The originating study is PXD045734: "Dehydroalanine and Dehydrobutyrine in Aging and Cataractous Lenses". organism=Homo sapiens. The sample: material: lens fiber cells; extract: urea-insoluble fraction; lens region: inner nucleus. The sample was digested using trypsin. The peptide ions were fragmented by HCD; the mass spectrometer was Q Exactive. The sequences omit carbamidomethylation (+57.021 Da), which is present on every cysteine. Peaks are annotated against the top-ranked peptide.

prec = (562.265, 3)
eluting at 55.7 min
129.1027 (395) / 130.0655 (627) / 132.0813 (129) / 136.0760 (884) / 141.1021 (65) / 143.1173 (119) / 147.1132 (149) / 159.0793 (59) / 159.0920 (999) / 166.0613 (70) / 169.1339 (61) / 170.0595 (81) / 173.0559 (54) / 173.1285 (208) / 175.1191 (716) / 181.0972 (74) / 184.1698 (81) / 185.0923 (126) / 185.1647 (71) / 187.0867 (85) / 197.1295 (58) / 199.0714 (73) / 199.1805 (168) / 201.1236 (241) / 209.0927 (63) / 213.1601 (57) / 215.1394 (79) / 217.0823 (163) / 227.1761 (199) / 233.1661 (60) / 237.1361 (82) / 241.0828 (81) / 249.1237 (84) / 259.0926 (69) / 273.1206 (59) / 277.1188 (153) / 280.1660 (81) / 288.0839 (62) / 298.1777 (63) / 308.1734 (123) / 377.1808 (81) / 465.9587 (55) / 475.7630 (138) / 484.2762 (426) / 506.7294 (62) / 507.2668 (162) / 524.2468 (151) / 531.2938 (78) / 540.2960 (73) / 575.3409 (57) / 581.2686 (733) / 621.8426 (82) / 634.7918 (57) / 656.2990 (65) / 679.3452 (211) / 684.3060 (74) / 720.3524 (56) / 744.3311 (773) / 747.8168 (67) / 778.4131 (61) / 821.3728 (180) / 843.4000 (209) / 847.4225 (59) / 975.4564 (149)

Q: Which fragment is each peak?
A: y1 (175.1191) | y3 (377.1808) | y4 (524.2468) | y5 (581.2686) | y6 (744.3311) | y7 (843.4000) | b2 (173.0559) | b3 (288.0839) | y2-NH3 (273.1206) | y8-NH3²⁺ (506.7294) | internal SL-CO (173.1285) | internal PS (185.0923) | internal SL (201.1236) | internal PSL-H2O (280.1660) | internal PSL (298.1777) | immonium Y (136.0760) | immonium W (159.0920)

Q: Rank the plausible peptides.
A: GDDAPSLWVYGFSDR
Match probability: 99%
Runners-up: nothing close

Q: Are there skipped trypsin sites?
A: Zero.

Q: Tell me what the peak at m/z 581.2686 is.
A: Peak m/z 581.2686 -> y5: the last 5 residues (GFSDR), charge 1+.

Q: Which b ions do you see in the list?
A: b2 and b3.